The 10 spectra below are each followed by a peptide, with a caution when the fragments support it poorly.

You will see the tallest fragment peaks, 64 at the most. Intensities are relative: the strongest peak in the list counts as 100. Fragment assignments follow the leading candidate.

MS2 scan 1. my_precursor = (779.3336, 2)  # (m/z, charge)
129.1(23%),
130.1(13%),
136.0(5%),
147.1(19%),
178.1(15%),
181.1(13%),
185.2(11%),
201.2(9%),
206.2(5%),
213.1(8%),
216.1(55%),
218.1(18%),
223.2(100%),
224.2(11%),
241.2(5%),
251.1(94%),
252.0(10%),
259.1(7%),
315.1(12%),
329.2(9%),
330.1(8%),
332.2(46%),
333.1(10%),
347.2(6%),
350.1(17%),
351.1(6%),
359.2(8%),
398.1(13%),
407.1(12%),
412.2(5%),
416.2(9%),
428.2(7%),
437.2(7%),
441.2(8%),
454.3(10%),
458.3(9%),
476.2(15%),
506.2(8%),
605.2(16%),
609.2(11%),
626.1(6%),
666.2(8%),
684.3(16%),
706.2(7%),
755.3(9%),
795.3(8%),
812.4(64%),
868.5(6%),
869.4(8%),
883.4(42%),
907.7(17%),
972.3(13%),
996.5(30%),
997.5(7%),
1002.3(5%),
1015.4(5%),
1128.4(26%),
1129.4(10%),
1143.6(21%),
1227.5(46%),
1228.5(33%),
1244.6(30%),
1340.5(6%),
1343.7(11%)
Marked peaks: y1 (147.1), y2 (218.1), y3 (347.2), y4 (476.2), y5 (605.2), b2 (251.1), b3 (350.1), b4 (407.1), b5 (506.2), b6 (609.2), b11 (1340.5), b12++ (706.2), y1-H2O (129.1), y3-H2O (329.2), b3-H2O (332.2), b8-H3PO4++ (428.2), a2 (223.2), imm. Y (136.0)
Peptide: HLVGVCYT[Phospho]EEEAK (prob. 0.80); HLVGVCY[Phospho]TEEEAK (prob. 0.20)
The fragments leave the site open.

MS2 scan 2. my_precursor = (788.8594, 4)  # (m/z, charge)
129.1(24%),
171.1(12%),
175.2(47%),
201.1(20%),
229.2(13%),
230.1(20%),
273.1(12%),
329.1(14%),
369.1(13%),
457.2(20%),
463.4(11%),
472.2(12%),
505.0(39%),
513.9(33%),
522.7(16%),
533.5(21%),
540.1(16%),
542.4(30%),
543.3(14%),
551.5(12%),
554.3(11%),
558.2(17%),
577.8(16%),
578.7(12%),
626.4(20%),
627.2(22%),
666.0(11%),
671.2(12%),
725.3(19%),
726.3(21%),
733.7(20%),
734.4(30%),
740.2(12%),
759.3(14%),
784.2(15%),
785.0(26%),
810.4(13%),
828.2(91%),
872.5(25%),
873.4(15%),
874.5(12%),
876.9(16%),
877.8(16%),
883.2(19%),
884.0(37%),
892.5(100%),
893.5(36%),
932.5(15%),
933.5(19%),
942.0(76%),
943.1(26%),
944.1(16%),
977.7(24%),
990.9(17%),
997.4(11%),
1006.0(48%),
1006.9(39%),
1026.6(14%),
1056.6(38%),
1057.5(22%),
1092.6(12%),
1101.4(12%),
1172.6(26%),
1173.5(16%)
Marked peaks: y1 (175.2), y4 (540.1), y5 (627.2), y6 (726.3), y16++ (876.9), y18++ (990.9), b3 (329.1), b5 (457.2), b5++ (229.2), b6 (558.2), b9 (872.5), b10++ (472.2), b11++ (522.7), b12++ (551.5), b13 (1172.6), y2-NH3 (273.1), y9-H3PO4++ (505.0), y17-H3PO4++ (892.5), y19-H3PO4++ (977.7), y20-H3PO4++ (1006.0), y21-H3PO4++ (1056.6), b7 or y20-H3PO4+++ (671.2), y24+++ or y16-H3PO4++ (828.2), y19++ or b11-H2O (1026.6), b9 iso1 (873.4), b13 iso1 (1173.5)
Peptide: KAEGATLSNATGAVESTSQAGDRGS[Phospho]VSSYDR (prob. 0.90); KAEGATLSNATGAVESTS[Phospho]QAGDRGSVSSYDR (prob. 0.05)
The fragments leave the site open.

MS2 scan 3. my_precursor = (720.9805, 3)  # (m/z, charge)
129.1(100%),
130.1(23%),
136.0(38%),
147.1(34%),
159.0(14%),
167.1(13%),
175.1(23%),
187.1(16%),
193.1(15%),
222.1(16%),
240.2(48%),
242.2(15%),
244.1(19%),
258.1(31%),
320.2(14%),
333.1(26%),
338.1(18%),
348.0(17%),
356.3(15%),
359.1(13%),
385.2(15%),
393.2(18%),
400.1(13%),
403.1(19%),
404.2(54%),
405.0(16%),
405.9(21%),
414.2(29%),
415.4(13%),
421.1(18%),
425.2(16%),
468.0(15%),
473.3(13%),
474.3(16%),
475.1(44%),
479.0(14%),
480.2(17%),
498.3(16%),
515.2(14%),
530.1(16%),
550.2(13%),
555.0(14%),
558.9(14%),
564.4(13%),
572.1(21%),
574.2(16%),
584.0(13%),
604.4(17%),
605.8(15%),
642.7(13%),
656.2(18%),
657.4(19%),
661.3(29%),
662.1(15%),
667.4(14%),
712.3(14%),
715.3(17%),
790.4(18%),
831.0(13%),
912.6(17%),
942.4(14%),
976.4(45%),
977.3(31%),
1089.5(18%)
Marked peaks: y1 (147.1), y3 (333.1), y3++ (167.1), y4 (404.2), y5 (475.1), y6 (574.2), y7 (661.3), y8 (790.4), y10 (976.4), y11 (1089.5), b2 (258.1), b3 (421.1), y1-H2O (129.1), b2-H2O (240.2), b3-H2O (403.1), b7-H3PO4++ (414.2), a3 (393.2), parent-H2O+++ (715.3), imm. Y (136.0), y4 iso1 (405.0), y7 iso1 (662.1), y10 iso1 (977.3)
Peptide: EKYPCHS[Phospho]FIGEESVAAGEK (prob. 0.95)

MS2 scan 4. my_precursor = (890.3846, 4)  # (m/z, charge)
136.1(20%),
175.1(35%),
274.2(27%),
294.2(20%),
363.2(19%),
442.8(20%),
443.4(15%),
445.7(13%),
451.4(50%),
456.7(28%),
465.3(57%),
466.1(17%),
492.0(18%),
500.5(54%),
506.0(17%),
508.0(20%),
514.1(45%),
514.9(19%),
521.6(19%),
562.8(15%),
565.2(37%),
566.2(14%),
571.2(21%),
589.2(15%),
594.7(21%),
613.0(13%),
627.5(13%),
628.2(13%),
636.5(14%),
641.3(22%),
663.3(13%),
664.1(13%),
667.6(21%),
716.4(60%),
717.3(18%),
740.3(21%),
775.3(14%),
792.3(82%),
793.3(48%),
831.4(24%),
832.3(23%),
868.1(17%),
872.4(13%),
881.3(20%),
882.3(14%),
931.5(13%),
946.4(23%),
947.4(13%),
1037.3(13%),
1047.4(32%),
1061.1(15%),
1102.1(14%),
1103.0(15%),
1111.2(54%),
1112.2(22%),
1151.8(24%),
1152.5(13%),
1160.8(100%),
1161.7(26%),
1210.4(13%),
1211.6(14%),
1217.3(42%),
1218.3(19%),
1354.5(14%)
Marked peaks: no ion series assigned
Peptide: no peptide assigned

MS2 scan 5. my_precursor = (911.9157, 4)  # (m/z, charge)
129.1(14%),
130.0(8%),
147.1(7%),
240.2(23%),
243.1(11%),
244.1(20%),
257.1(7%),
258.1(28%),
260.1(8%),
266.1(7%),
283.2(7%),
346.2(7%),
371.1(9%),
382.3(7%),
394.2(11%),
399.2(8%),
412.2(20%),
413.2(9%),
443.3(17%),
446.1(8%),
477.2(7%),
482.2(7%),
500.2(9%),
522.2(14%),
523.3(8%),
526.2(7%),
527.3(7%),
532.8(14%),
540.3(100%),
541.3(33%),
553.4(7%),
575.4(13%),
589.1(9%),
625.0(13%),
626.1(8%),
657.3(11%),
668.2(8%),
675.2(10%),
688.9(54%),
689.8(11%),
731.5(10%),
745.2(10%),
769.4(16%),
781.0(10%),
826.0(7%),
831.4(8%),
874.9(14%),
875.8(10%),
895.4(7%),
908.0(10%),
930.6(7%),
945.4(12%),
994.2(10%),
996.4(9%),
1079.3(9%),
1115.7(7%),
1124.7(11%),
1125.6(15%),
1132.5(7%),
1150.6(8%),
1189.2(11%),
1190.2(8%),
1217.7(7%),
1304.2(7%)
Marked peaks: no ion series assigned
Peptide: no reliable match

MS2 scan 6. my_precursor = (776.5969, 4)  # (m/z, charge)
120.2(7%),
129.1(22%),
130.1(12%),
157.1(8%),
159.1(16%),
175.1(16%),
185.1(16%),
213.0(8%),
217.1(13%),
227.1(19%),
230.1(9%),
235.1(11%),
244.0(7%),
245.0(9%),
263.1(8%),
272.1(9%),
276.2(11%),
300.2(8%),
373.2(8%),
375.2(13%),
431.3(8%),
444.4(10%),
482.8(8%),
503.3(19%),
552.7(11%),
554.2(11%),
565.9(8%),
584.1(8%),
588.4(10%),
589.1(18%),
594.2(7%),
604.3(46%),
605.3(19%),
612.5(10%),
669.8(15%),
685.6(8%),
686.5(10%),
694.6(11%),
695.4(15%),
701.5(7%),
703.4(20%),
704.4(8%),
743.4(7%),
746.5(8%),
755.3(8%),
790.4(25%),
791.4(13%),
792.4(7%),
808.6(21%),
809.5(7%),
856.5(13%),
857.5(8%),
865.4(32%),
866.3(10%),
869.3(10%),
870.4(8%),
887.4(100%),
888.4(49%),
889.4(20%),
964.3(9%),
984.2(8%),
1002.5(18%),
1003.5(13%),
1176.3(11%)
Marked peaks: no ion series assigned
Peptide: unidentified

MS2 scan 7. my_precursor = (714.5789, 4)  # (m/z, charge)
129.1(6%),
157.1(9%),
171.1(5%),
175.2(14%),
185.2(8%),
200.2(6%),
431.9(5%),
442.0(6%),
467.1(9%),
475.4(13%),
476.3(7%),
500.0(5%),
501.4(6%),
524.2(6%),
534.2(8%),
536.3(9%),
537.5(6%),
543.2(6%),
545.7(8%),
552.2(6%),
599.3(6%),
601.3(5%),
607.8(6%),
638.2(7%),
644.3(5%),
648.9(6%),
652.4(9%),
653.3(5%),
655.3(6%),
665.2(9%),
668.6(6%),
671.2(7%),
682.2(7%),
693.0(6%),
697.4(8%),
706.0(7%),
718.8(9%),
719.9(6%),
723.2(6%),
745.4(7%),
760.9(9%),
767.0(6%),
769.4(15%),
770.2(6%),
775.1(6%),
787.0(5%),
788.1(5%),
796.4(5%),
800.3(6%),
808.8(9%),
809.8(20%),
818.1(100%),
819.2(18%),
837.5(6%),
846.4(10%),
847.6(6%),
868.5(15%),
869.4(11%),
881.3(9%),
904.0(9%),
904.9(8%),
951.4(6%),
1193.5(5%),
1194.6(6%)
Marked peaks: no ion series assigned
Peptide: unknown

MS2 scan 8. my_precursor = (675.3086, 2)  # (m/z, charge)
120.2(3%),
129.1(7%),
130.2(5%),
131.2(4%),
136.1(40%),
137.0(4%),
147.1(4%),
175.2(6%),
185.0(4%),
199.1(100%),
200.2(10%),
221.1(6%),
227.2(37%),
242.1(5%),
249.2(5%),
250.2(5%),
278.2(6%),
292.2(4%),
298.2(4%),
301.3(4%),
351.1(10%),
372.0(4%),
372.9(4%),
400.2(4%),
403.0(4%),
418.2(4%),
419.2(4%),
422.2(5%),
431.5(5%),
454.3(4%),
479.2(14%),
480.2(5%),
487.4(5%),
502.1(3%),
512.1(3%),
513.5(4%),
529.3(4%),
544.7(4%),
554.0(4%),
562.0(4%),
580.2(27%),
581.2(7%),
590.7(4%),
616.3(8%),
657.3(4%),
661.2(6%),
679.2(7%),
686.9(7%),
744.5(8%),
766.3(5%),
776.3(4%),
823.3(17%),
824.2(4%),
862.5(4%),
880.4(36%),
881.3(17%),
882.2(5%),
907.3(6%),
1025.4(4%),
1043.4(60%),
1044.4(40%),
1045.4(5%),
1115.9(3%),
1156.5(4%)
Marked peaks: y1 (147.1), y3 (351.1), y4 (422.2), y5 (479.2), y6 (580.2), y7 (679.2), y8 (766.3), y9 (823.3), y10 (880.4), b2 (227.2), y1-H2O (129.1), y7-H2O (661.2), a2 (199.1), y5 iso1 (480.2), y6 iso1 (581.2), y9 iso1 (824.2), y10 iso1 (881.3)
Peptide: IIY[Phospho]GGSVTGATCK (prob. 0.98)

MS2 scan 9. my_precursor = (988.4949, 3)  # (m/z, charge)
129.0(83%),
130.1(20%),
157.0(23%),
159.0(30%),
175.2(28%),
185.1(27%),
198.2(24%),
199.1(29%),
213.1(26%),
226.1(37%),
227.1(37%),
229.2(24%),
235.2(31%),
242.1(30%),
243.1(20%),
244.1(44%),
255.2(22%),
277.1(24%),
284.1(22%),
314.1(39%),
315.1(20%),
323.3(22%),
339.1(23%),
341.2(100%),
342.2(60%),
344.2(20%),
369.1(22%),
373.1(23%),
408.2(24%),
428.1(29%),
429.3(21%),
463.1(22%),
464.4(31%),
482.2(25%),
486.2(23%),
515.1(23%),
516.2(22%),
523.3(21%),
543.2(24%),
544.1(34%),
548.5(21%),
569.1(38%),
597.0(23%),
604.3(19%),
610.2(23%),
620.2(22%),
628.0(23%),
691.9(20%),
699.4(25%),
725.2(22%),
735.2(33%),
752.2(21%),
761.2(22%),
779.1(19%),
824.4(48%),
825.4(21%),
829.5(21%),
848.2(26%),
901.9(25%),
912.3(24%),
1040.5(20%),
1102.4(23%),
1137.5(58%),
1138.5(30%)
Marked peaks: no ion series assigned
Peptide: unassigned

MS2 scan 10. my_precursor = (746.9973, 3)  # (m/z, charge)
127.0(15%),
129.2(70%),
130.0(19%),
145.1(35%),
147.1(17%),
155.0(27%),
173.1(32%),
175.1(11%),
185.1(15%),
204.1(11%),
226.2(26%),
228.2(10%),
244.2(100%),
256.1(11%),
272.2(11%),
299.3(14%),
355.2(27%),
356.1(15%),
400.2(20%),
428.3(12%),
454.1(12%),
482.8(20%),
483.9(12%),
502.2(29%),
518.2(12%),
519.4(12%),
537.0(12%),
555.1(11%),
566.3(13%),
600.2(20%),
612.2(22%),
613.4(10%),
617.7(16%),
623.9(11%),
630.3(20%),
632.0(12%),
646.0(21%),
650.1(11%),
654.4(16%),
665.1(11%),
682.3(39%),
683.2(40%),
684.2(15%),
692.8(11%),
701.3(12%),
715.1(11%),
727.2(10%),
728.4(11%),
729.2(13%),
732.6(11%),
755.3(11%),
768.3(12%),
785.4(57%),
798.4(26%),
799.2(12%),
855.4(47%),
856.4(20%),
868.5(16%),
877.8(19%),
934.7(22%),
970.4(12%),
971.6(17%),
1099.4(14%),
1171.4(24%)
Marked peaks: y1 (147.1), y2 (244.2), y4 (502.2), y5 (630.3), y6 (701.3), y7 (798.4), y8 (855.4), y9 (970.4), y10 (1099.4), y15++ (785.4), b2 (173.1), b13++ (692.8), y2-H2O (226.2), b2-H2O (155.0), b3-H2O (256.1), a2 (145.1), y12++ or y18-H2O+++ (650.1), y7 iso1 (799.2), y8 iso1 (856.4)
Peptide: ATTDNS[Phospho]PSSKAEDGPAKEEPK (prob. 0.85); ATT[Phospho]DNSPSSKAEDGPAKEEPK (prob. 0.10)
The fragments leave the site open.

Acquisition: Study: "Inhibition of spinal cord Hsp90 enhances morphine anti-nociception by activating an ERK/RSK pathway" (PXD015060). Taxonomy: Mus musculus. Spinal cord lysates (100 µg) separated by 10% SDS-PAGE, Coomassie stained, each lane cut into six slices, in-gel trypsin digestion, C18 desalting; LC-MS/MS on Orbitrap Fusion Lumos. For these measurements the instrument was Orbitrap Fusion Lumos. Fragment tolerance: 0.5 m/z.